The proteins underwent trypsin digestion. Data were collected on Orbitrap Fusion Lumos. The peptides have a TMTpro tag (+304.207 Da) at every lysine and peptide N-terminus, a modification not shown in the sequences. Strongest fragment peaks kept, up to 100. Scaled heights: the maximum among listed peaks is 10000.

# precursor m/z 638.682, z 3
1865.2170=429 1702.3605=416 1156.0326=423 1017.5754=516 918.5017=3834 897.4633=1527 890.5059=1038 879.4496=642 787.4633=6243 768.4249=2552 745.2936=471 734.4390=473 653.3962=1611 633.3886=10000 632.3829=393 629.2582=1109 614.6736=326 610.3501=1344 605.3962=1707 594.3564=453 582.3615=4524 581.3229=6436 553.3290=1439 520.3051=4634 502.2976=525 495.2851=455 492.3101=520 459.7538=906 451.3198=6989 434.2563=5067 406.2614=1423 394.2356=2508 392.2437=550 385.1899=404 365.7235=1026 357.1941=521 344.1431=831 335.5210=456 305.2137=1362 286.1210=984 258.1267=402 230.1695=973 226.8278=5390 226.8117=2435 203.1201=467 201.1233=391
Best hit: SQLPGMVEDAMK (firm)
Mods: only the fixed ones
Formula: C70[13C]14H142N16[15N]4O25S2
Matched intensity: 60%
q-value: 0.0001
Fragment annotation: y1 = 451.3198, y2 = 582.3615, y3 = 653.3962, y4 = 768.4249, y5 = 897.4633, b1 = 392.2437, b2 = 520.3051, b3 = 633.3886, b5 = 787.4633, b6 = 918.5017, b7 = 1017.5754, y5-H2O = 879.4496, b2-H2O = 502.2976, a2 = 492.3101, a3 = 605.3962, a6 = 890.5059, int(PGM) = 286.1210, int(VED) = 344.1431, int(PGMV) = 385.1899, int(PGMVED) = 629.2582, tag ion = 305.2137